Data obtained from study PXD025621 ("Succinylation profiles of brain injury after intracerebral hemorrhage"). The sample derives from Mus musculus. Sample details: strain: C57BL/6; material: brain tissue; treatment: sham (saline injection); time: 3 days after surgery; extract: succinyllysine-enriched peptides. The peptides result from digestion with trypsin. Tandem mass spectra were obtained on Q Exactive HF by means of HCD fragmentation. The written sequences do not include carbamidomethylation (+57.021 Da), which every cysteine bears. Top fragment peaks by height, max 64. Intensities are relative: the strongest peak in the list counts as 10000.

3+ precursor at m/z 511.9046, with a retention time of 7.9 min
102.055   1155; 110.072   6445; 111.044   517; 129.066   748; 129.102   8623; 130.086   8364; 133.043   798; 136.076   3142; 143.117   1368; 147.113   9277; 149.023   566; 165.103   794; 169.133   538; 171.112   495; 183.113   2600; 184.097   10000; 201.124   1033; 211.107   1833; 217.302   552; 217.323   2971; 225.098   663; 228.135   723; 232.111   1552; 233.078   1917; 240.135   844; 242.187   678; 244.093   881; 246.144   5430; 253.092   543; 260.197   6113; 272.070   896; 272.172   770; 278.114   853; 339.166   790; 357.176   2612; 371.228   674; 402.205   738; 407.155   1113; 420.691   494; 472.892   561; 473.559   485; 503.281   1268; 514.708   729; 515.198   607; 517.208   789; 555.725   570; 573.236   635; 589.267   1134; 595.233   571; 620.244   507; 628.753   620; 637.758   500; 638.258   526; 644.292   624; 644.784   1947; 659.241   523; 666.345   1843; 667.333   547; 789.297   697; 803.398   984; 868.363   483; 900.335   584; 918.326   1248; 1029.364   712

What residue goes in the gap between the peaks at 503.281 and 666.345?
With a residue mass of 163.063, tyrosine (Y) matches the gap of 163.064.

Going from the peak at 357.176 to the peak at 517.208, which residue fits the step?
The separation is 160.032, consistent with cysteine (C) with carbamidomethylation at residue mass 160.031.

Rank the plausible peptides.
K[+100.0160]QCVDHYNEIK (0.99)

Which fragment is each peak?
immonium E (102.055), immonium H (110.072), y1-H2O (129.102), y1-NH3 (130.086), immonium C(cam) (133.043), immonium Y (136.076), y1 (147.113), a1 (201.124), DH-CO internal (225.098), y2-H2O (242.187), NE internal (244.093), DH internal (253.092), y2 (260.197), YN internal (278.114), b2-H2O (339.166), b2 (357.176), y3-H2O (371.228), y6^2 (402.205), YNE internal (407.155), y4 (503.281), b3 (517.208), b8^2 (573.236), y9^2 (589.267), b9-H2O^2 (628.753), b9^2 (637.758), b9^2 iso1 (638.258), y10-H2O^2 (644.292), y10-NH3^2 (644.784), y5 (666.345), y6 (803.398), b6 (868.363)

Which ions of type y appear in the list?
y1, y2, y4, y5, y6 and y9.

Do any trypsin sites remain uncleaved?
None present.